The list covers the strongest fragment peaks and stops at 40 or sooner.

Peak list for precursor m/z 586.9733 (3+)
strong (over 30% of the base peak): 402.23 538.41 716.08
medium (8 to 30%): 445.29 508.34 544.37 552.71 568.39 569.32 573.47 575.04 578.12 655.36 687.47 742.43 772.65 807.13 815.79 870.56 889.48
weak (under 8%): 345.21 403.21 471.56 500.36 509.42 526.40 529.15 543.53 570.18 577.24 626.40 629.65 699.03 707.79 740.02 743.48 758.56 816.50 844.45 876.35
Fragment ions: -
Suggested sequence: no peptide assigned

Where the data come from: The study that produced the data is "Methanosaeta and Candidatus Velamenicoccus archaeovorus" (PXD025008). The sample: run type: fraction series; organism: Methanosaeta and Candidatus Velamenicoccus archaeovorus (enrichment culture); material: cells; medium: methanogenic medium with limonene as carbon source; extract: 10 000 S pellet (10kS cells); fraction: gel slice 01. Digestion enzyme: trypsin. For these measurements the instrument was LTQ Orbitrap Velos and fragmentation was done by CID. Low-resolution MS/MS; allow 0.5 m/z on fragment masses.